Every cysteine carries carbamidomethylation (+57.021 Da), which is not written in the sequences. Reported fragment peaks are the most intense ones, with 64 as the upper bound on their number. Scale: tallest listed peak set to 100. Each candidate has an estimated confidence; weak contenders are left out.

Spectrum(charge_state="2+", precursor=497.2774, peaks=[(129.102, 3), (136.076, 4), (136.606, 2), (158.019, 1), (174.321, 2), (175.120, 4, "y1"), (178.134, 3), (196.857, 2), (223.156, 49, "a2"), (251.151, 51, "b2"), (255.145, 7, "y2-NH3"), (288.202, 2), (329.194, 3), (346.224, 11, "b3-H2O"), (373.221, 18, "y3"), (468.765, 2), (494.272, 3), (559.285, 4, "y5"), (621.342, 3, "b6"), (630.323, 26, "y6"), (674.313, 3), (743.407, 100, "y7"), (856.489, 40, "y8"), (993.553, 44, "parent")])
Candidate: HLLAADTPR (confidence 99%)
Modified residues: none
Theoretical neutral mass: 992.5403 Da
Error: -0.1 ppm
Bond coverage: 6 of 8
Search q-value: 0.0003
Residues the ladder does not order: A5-D6, T7-P8

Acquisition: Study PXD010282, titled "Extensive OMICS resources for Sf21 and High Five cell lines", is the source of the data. The study's record names Spodoptera frugiperda and Trichoplusia ni. Experimental condition: strain: High Five; material: cells; extract: tryptic peptides, high pH reversed-phase prefractionated; method: MaxQuant Andromeda peak list, HCD FTMS. For digestion, trypsin was used. Fragment m/z values are singly charged equivalents where a charge could be assigned, and as recorded otherwise.